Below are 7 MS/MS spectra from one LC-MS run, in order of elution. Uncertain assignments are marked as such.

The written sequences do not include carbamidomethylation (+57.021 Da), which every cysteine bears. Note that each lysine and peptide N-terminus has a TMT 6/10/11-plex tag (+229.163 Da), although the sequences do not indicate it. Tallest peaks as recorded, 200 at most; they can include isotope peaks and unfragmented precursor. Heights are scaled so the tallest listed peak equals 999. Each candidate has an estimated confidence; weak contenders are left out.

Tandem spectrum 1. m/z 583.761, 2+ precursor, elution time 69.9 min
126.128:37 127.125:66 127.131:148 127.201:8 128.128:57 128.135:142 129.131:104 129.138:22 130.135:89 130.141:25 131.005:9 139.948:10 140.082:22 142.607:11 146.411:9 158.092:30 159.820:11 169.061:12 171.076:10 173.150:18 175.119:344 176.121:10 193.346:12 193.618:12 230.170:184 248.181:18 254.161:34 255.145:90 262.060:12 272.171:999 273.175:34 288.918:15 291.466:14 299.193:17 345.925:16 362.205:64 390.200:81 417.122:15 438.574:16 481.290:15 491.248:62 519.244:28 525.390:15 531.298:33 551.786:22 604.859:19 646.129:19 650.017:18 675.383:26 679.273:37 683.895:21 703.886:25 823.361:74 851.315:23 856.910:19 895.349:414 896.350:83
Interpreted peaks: y1 +R at 175.119, y2 +P at 272.171, b1 +C at 390.200, b2 +E at 519.244, b3 +C at 679.273, b5 +TD at 895.349, y1-17 at 158.092, y2-18 at 254.161, y2-17 at 255.145, a1 at 362.205, a2 at 491.248, whole tag at 230.170, tag reporter at 126.128, tag reporter at 127.125, tag reporter at 127.131, tag reporter at 128.128, tag reporter at 128.135, tag reporter at 129.131, tag reporter at 129.138, tag reporter at 130.135, tag reporter at 130.141, y1 13C at 176.121, y2 13C at 273.175, b5 13C at 896.350
Putative peptide: CECTDPR (confidence 0.90)

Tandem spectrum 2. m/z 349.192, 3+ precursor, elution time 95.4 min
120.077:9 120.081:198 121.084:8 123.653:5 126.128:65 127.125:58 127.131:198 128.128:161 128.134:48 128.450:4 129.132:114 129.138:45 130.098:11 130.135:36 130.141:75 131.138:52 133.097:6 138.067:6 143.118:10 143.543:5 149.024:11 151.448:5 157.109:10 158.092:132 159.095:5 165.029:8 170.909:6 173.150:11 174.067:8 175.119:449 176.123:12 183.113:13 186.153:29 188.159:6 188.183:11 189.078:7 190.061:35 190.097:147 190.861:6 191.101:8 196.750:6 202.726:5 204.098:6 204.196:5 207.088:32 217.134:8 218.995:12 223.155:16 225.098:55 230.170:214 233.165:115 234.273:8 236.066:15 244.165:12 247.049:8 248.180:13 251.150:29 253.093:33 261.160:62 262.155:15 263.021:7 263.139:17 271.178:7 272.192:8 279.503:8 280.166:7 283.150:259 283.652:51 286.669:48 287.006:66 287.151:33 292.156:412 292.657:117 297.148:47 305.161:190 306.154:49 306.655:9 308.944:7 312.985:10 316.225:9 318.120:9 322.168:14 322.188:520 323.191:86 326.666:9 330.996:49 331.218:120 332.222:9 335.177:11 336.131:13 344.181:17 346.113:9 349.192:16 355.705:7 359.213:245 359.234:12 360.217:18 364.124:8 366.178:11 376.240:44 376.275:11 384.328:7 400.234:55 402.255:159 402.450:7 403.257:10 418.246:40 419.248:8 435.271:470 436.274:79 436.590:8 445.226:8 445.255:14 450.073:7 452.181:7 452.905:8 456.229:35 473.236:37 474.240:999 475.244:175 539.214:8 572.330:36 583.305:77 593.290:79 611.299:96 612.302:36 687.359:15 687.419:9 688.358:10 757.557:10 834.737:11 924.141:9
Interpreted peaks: y1 +R at 175.119, y2 +S at 262.155, y4 +DP at 474.240, b1 +E at 359.213, b3 +RG at 572.330, b3^2 at 286.669, b4 +D at 687.359, b4^2 at 344.181, y1-18 at 157.109, y1-17 at 158.092, y4-18 at 456.229, b4-18^2 at 335.177, a1 at 331.218, precursor^3 at 349.192, whole tag at 230.170, tag reporter at 126.128, tag reporter at 127.125, tag reporter at 127.131, tag reporter at 128.128, tag reporter at 128.134, tag reporter at 129.132, tag reporter at 129.138, tag reporter at 130.135, tag reporter at 130.141, tag reporter at 131.138, y1-17 13C at 159.095, y1 13C at 176.123, a1 13C at 332.222, b1 13C at 360.217, y4 13C at 475.244, b4 13C at 688.358
Putative peptide: ERGDPSR (confidence 0.80)

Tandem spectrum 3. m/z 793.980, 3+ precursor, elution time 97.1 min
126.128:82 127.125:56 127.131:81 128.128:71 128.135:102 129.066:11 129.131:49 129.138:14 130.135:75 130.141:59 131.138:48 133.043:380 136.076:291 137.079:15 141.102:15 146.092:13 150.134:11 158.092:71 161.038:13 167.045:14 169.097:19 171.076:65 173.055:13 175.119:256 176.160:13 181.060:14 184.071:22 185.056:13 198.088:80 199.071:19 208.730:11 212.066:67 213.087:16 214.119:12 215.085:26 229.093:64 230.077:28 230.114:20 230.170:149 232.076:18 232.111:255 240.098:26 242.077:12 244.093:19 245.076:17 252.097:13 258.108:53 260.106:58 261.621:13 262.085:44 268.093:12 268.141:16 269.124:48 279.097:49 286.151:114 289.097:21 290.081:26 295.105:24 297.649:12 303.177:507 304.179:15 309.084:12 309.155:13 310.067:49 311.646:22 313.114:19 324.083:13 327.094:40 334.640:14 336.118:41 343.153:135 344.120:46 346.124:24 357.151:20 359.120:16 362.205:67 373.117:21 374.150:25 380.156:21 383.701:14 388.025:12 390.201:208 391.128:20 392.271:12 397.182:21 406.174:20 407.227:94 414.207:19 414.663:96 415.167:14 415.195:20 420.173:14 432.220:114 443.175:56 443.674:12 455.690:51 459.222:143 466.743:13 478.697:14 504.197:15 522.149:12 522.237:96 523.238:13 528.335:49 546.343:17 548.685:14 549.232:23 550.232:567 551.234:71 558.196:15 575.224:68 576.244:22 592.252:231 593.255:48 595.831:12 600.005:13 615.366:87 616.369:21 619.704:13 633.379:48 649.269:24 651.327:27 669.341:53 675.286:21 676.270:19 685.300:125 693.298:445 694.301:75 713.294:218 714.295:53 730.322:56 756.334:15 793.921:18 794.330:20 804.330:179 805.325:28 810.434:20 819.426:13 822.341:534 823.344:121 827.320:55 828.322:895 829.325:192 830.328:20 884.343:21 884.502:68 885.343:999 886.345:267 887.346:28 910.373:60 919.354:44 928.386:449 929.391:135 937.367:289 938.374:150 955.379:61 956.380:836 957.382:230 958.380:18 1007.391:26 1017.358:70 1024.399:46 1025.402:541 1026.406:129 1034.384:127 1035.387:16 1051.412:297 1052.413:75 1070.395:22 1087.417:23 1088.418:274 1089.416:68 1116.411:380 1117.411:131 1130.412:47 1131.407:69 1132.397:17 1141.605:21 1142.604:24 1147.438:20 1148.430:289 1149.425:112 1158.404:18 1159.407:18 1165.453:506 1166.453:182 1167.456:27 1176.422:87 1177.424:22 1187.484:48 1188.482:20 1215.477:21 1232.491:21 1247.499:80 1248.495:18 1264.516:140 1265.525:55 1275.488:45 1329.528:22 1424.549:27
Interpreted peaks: y1 +R at 175.119, y2 +Q at 303.177, y3 +E at 432.220, y4 +C at 592.252, y5 +T at 693.298, y6 +E at 822.341, y7 +D at 937.367, y8 +N at 1051.412, y9 +N at 1165.453, y10 +V at 1264.516, y11 +C at 1424.549, b1 +C at 390.201, b2 +C at 550.232, b3 +Y at 713.294, b4 +D at 828.322, b5 +G at 885.343, b6 +A at 956.380, b7 +C at 1116.411, b8 +V at 1215.477, b9 +N at 1329.528, y1-17 at 158.092, y2-17 at 286.151, y3-18 at 414.207, y3-17 at 415.195, y4-17 at 575.224, y5-18 at 675.286, y5-17 at 676.270, y6-18 at 804.330, y7-18 at 919.354, y8-17 at 1034.384, y9-18 at 1147.438, y9-17 at 1148.430, y10-17 at 1247.499, a1 at 362.205, a2 at 522.237, a3 at 685.300, a6 at 928.386, a7 at 1088.418, a8 at 1187.484, internal GA at 129.066, internal DG at 173.055, internal VN at 214.119, internal NN at 229.093, internal ND at 230.077, internal EQ-28 at 230.114, internal AC at 232.076, internal CV-28 at 232.111, internal EQ-18 at 240.098, internal DGA at 244.093, internal DE at 245.076, internal EQ at 258.108, internal CV at 260.106, internal TC at 262.085, internal YD at 279.097, internal GAC at 289.097, internal CE at 290.081, internal YDG at 336.118, internal NND at 344.120, internal DET at 346.124, internal NDE at 359.120, internal ETC-18 at 373.117, internal CVN at 374.150, internal ETC at 391.128, Imm-C(cam) at 133.043, Imm-Y at 136.076, whole tag at 230.170, tag reporter at 126.128, tag reporter at 127.125, tag reporter at 127.131, tag reporter at 128.128, tag reporter at 128.135, tag reporter at 129.131, tag reporter at 129.138, tag reporter at 130.135, tag reporter at 130.141, tag reporter at 131.138, Imm-Y 13C at 137.079, y2 13C at 304.179, a2 13C at 523.238, b2 13C at 551.234, y4 13C at 593.255, y5 13C at 694.301, b3 13C at 714.295, y6 13C at 823.344, b4 13C at 829.325, b4 13C2 at 830.328, b5 13C at 886.345, b5 13C2 at 887.346, a6 13C at 929.391, y7 13C at 938.374, b6 13C at 957.382, b6 13C2 at 958.380, y8-17 13C at 1035.387, y8 13C at 1052.413, a7 13C at 1089.416, b7 13C at 1117.411, y9-17 13C at 1149.425, y9 13C at 1166.453, y9 13C2 at 1167.456, a8 13C at 1188.482, y10-17 13C at 1248.495, y10 13C at 1265.525
Putative peptide: CCYDGACVNNDETCEQR (confidence 0.99)

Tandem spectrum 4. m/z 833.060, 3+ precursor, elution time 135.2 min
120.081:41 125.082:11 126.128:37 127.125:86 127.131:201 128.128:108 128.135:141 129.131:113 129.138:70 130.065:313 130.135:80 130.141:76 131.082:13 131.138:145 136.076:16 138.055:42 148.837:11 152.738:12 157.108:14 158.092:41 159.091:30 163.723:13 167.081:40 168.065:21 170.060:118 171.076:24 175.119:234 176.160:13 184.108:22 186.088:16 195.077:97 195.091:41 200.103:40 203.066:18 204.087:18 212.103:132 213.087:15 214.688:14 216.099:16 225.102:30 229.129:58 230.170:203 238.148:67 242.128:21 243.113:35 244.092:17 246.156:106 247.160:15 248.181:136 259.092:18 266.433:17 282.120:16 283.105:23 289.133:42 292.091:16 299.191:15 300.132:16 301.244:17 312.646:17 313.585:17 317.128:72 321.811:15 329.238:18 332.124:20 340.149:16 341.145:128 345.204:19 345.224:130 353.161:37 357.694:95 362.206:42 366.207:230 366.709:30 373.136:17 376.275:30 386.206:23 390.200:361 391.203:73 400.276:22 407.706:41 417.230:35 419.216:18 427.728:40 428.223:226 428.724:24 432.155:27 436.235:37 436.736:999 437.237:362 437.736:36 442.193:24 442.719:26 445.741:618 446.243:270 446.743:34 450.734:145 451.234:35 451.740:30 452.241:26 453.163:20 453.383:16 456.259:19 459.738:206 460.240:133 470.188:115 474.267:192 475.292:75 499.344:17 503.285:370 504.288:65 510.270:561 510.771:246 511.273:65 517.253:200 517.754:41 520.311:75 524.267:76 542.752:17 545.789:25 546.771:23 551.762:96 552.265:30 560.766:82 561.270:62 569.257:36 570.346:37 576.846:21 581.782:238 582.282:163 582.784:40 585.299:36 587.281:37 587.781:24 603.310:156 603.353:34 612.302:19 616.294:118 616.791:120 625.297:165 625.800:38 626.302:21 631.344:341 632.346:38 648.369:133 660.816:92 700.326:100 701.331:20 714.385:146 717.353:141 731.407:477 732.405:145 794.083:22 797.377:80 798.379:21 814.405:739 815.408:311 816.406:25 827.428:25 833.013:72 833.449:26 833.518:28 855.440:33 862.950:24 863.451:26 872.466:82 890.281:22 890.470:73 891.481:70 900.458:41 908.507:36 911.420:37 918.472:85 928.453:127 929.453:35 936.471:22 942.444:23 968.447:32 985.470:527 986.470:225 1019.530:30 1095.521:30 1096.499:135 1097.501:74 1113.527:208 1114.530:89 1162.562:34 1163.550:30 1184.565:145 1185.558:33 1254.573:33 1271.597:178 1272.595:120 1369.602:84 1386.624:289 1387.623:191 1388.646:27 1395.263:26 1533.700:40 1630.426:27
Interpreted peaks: y1 +R at 175.119, y2 +A at 246.156, y3 +V at 345.224, y4 +E at 474.267, y5 +E at 603.310, y6 +N at 717.353, y7 +P at 814.405, y7^2 at 407.706, y8 +N at 928.453, y9 +G at 985.470, y10 +Q at 1113.527, y11 +A at 1184.565, y12 +S at 1271.597, y13 +D at 1386.624, y14 +F at 1533.700, b1 +C at 390.200, b2 +I at 503.285, b3 +Q at 631.344, y1-18 at 157.108, y1-17 at 158.092, y2-17 at 229.129, y4-18 at 456.259, y5-18 at 585.299, y6-17 at 700.326, y7-17 at 797.377, y8-17 at 911.420, y9-17 at 968.447, y10-18 at 1095.521, y10-17 at 1096.499, y12-17 at 1254.573, y13-17 at 1369.602, b4-64 at 714.385, b5-64 at 900.458, b7-64 at 1162.562, a1 at 362.206, a2 at 475.292, a3 at 603.353, internal NP-28 at 184.108, internal QG at 186.088, internal AQ at 200.103, internal DS at 203.066, internal NP at 212.103, internal NE-28 at 216.099, internal NE at 244.092, internal EE at 259.092, internal QGN at 300.132, internal PNE at 341.145, internal NEE at 373.136, internal PNEE at 470.188, internal PNEEV at 569.257, Imm-F at 120.081, Imm-W at 159.091, whole tag at 230.170, tag reporter at 126.128, tag reporter at 127.125, tag reporter at 127.131, tag reporter at 128.128, tag reporter at 128.135, tag reporter at 129.131, tag reporter at 129.138, tag reporter at 130.135, tag reporter at 130.141, tag reporter at 131.138, y2 13C at 247.160, b1 13C at 391.203, b2 13C at 504.288, b3 13C at 632.346, y6-17 13C at 701.331, y7-17 13C at 798.379, y7 13C at 815.408, y7 13C2 at 816.406, y8 13C at 929.453, y9 13C at 986.470, y10-17 13C at 1097.501, y10 13C at 1114.530, y12 13C at 1272.595, y13 13C at 1387.623
Putative peptide: CIQM(+15.99)WFDSAQGNPNEEVAR (confidence 0.90)

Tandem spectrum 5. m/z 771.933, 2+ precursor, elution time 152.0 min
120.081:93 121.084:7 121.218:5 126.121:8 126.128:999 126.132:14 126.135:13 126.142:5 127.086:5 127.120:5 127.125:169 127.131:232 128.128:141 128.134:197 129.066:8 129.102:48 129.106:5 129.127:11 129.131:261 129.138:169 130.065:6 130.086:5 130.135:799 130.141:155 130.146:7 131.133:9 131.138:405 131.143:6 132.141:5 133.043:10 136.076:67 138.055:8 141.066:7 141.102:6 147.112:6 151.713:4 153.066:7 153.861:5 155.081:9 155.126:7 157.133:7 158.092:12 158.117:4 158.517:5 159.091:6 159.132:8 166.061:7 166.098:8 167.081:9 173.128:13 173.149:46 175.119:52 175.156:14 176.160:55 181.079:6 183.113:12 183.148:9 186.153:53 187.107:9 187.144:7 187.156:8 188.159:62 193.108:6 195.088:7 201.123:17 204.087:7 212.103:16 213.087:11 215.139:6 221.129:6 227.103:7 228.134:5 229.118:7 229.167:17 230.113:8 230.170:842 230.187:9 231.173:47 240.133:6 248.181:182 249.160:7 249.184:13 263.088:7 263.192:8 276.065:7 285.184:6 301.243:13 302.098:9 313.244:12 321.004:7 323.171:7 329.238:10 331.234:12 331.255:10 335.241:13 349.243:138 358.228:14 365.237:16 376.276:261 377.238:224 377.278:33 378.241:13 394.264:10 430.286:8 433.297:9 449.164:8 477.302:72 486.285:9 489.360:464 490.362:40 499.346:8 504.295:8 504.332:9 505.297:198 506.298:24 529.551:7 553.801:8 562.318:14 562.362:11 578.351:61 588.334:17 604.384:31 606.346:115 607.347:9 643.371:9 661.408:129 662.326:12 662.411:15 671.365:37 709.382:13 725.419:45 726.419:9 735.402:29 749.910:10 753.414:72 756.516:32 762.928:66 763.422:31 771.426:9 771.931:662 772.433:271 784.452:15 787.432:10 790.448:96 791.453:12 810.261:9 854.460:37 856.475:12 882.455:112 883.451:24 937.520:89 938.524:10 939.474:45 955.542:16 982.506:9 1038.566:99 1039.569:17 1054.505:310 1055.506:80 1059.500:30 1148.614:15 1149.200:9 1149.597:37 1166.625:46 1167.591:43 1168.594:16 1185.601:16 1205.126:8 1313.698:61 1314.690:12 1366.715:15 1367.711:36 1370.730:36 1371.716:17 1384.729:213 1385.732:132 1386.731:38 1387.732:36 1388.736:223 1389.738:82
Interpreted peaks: y1 +K at 376.276, y2 +L at 489.360, y3 +D at 604.384, y4 +G at 661.408, y5 +E at 790.448, y6 +F at 937.520, y7 +T at 1038.566, y8 +Q at 1166.625, b1 +F at 377.238, b2 +Q at 505.297, b3 +T at 606.346, b4 +F at 753.414, b5 +E at 882.455, b6 +G at 939.474, b7 +D at 1054.505, b8 +L at 1167.591, y8-18 at 1148.614, b3-18 at 588.334, b4-18 at 735.402, a1 at 349.243, a2 at 477.302, a3 at 578.351, a4 at 725.419, a5 at 854.460, precursor-18^2 at 762.928, precursor^2 at 771.931, internal DL-28 at 201.123, internal QT-18 at 212.103, internal DL at 229.118, internal QT at 230.113, internal EGD at 302.098, internal FEGD at 449.164, Imm-F at 120.081, whole tag at 230.170, tag reporter at 126.121, tag reporter at 126.128, tag reporter at 126.132, tag reporter at 126.135, tag reporter at 127.120, tag reporter at 127.125, tag reporter at 127.131, tag reporter at 128.128, tag reporter at 128.134, tag reporter at 129.127, tag reporter at 129.131, tag reporter at 129.138, tag reporter at 130.135, tag reporter at 130.141, tag reporter at 130.146, tag reporter at 131.133, tag reporter at 131.138, tag reporter at 131.143, Imm-F 13C at 121.084, tag reporter 13C at 132.141, whole tag 13C at 231.173, y1 13C at 377.278, b1 13C at 378.241, y2 13C at 490.362, b2 13C at 506.298, b3 13C at 607.347, y4 13C at 662.411, a4 13C at 726.419, precursor^2 13C at 772.433, y5 13C at 791.453, b5 13C at 883.451, y6 13C at 938.524, y7 13C at 1039.569, b7 13C at 1055.506, b8 13C at 1168.594
Putative peptide: FQTFEGDLK (confidence 0.99)

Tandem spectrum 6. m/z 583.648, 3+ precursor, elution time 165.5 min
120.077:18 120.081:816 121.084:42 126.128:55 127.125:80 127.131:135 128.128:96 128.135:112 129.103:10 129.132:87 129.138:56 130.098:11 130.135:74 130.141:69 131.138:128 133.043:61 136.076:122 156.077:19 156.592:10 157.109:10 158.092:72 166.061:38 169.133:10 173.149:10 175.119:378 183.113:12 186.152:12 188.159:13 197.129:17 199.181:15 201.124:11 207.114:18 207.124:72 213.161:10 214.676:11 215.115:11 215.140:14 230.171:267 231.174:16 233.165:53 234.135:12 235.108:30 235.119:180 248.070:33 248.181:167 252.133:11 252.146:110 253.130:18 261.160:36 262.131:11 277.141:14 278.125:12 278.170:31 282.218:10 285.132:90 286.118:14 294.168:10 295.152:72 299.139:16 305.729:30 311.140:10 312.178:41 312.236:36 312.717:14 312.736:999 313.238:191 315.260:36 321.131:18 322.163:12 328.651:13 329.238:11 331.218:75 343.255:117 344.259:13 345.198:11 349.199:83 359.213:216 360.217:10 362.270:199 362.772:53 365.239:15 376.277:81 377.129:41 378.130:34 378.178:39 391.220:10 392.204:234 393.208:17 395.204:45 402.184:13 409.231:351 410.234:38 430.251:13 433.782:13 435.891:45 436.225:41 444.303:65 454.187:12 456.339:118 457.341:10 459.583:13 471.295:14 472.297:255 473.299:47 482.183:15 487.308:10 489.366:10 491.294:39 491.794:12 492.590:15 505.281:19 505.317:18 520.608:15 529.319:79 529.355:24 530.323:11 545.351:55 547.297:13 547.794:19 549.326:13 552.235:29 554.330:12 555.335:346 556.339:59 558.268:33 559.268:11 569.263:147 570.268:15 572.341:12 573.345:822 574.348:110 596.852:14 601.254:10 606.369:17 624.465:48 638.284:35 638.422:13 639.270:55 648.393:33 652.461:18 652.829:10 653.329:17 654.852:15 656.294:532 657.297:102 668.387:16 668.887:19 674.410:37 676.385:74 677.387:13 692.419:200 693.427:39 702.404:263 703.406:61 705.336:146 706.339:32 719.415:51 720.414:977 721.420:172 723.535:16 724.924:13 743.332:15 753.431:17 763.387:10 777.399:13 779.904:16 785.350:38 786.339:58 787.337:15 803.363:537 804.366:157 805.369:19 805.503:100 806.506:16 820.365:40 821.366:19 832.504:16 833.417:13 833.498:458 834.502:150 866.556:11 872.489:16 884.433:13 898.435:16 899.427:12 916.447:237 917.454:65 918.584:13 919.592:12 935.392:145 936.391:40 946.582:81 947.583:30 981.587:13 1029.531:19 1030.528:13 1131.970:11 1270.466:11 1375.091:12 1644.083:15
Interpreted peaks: y1 +R at 175.119, y2 +H at 312.178, y2^2 at 156.592, y3 +P at 409.231, y4 +C at 569.263, y4^2 at 285.132, y5 +S at 656.294, y5^2 at 328.651, y6 +F at 803.363, y6^2 at 402.184, y7 +L at 916.447, y8 +L at 1029.531, b1 +E at 359.213, b2 +L at 472.297, b3 +T at 573.345, b4 +F at 720.414, b5 +L at 833.498, b6 +L at 946.582, y1-18 at 157.109, y1-17 at 158.092, y2-18 at 294.168, y2-17 at 295.152, y3-18 at 391.220, y3-17 at 392.204, y4-17 at 552.235, y5-18 at 638.284, y5-17 at 639.270, y6-18 at 785.350, y6-17 at 786.339, y7-18 at 898.435, y7-17 at 899.427, b3-18 at 555.335, b4-18 at 702.404, a1 at 331.218, a2 at 444.303, a3 at 545.351, a4 at 692.419, a5 at 805.503, a6 at 918.584, internal LT-18 at 197.129, internal FS-28 at 207.114, internal PH-28 at 207.124, internal LT at 215.140, internal FL-28 at 233.165, internal FS at 235.108, internal PH at 235.119, internal SC at 248.070, internal FL at 261.160, internal SCPH at 482.183, Imm-F at 120.081, Imm-C(cam) at 133.043, whole tag at 230.171, tag reporter at 126.128, tag reporter at 127.125, tag reporter at 127.131, tag reporter at 128.128, tag reporter at 128.135, tag reporter at 129.132, tag reporter at 129.138, tag reporter at 130.135, tag reporter at 130.141, tag reporter at 131.138, Imm-F 13C at 121.084, whole tag 13C at 231.174, b1 13C at 360.217, y3-17 13C at 393.208, y3 13C at 410.234, b2 13C at 473.299, b3-18 13C at 556.339, y4 13C at 570.268, b3 13C at 574.348, y5 13C at 657.297, a4 13C at 693.427, b4-18 13C at 703.406, b4 13C at 721.420, y6-17 13C at 787.337, y6 13C at 804.366, y6 13C2 at 805.369, a5 13C at 806.506, b5 13C at 834.502, y7 13C at 917.454, a6 13C at 919.592, b6 13C at 947.583, y8 13C at 1030.528
Putative peptide: ELTFLLFSCPHR (confidence 0.99)

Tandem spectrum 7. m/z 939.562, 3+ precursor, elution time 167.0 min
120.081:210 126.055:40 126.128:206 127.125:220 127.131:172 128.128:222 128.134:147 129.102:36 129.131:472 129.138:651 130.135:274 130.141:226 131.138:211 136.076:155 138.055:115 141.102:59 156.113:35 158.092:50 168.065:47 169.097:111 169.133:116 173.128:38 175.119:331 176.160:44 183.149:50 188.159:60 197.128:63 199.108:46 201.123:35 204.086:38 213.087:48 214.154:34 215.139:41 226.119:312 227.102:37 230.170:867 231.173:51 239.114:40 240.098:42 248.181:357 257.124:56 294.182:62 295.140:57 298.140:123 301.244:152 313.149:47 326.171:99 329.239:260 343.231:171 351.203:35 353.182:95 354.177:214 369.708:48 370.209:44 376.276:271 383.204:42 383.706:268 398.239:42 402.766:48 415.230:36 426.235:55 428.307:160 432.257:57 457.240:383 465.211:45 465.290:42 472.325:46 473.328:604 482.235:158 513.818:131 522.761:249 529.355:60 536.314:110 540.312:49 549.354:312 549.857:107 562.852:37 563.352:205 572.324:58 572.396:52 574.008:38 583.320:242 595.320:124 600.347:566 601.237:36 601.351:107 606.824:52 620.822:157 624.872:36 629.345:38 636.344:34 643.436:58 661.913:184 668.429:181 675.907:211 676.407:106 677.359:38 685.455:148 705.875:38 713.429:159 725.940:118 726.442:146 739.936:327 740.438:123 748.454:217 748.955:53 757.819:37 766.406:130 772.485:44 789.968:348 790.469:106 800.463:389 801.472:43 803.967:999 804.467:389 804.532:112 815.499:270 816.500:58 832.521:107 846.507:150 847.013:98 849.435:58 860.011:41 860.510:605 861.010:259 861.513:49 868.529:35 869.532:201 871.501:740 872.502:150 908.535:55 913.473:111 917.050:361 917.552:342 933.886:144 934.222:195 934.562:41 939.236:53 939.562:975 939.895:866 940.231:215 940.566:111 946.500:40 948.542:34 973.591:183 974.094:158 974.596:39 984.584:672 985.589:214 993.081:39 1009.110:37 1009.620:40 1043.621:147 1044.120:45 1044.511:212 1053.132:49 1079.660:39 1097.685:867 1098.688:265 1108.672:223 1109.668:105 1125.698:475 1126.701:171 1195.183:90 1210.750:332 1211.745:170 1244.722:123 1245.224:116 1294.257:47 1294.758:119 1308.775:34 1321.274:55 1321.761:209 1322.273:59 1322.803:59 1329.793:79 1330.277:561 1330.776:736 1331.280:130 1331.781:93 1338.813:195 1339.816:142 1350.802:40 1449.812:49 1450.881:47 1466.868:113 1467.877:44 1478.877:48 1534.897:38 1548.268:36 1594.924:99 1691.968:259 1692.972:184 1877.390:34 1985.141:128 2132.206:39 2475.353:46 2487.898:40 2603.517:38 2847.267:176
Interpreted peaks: y1 +R at 175.119, y4 +GSL at 432.257, y6 +PA at 600.347, y7 +L at 713.429, y8 +S at 800.463, y9 +A at 871.501, y10 +L at 984.584, y12 +LL at 1210.750, y13 +Q at 1338.813, y14 +Q at 1466.868, y15 +Q at 1594.924, y16 +P at 1691.968, y19 +PPV at 1985.141, y19^2 at 993.081, y20 +F at 2132.206, y22^2 +TR at 1195.183, y23^2 +V at 1244.722, b1 +V at 329.239, b2 +V at 428.307, b3 +T at 529.355, b4 +R at 685.455, b4^2 at 343.231, b5 +F at 832.521, b6^2 +P at 465.290, b7^2 +P at 513.818, b8 +V at 1125.698, b8^2 at 563.352, b10 +PQ at 1350.802, b10^2 at 675.907, b11 +Q at 1478.877, b11^2 at 739.936, b12^2 +Q at 803.967, b13^2 +L at 860.510, b14^2 +L at 917.050, b15^2 +L at 973.591, b16^2 +A at 1009.110, y1-17 at 158.092, y4-17 at 415.230, y6-17 at 583.320, y11-18 at 1079.660, b4-17 at 668.429, b5-17 at 815.499, b8-17 at 1108.672, b14-17^2 at 908.535, b17-18^2 at 1043.621, a1 at 301.244, a5 at 804.532, a11 at 1450.881, precursor-17^3 at 933.886, precursor^3 at 939.562, internal PA-28 at 141.102, internal PA at 169.097, internal PV-28 at 169.133, internal VT-28 at 173.128, internal PV at 197.128, internal VT at 201.123, internal PQ at 226.119, internal QQ at 257.124, internal PPV at 294.182, internal PAGS at 313.149, internal PQQ at 354.177, internal QQL at 370.209, internal PAGSL at 426.235, internal PQQQ at 482.235, internal PQQQL at 595.320, Imm-F at 120.081, whole tag at 230.170, tag reporter at 126.128, tag reporter at 127.125, tag reporter at 127.131, tag reporter at 128.128, tag reporter at 128.134, tag reporter at 129.131, tag reporter at 129.138, tag reporter at 130.135, tag reporter at 130.141, tag reporter at 131.138, whole tag 13C at 231.173, y6 13C at 601.351, b10^2 13C at 676.407, b11^2 13C at 740.438, y8 13C at 801.472, b12^2 13C at 804.467, b5-17 13C at 816.500, b13^2 13C at 861.010, b13^2 13C2 at 861.513, y9 13C at 872.502, b14^2 13C at 917.552, precursor-17^3 13C at 934.222, precursor-17^3 13C2 at 934.562, precursor^3 13C at 939.895, precursor^3 13C2 at 940.231, b15^2 13C at 974.094, b15^2 13C2 at 974.596, y10 13C at 985.589, b16^2 13C at 1009.620, b17-18^2 13C at 1044.120, b8-17 13C at 1109.668, b8 13C at 1126.701, y12 13C at 1211.745, y23^2 13C at 1245.224, y13 13C at 1339.816, y14 13C at 1467.877, y16 13C at 1692.972
Putative peptide: VVTRFPPVPQQQLLLASLPAGSLR (confidence 0.99)
Likely interfering peptide: LNDGHFMPVLGFGTYAPAEVPK, 3+, precursor 940.17. Ions: y1 at 376.276, y2 at 473.328, b3 at 572.324, y3 at 572.396, b4 at 629.345, b5 at 766.406, y6 at 869.532, b6 at 913.473, y7 at 940.566, b7 at 1044.511

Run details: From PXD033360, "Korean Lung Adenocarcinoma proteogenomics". The sample was taken from Homo sapiens. Sample conditions: material: lung tissue; clinical group: never-smoker lung adenocarcinoma without EGFR or ALK alteration; extract: tryptic peptides, high-pH reversed-phase fraction, global proteome; fraction: 24. Peptides were generated by digestion with trypsin. Fragment spectra were generated by HCD and measured on Q Exactive.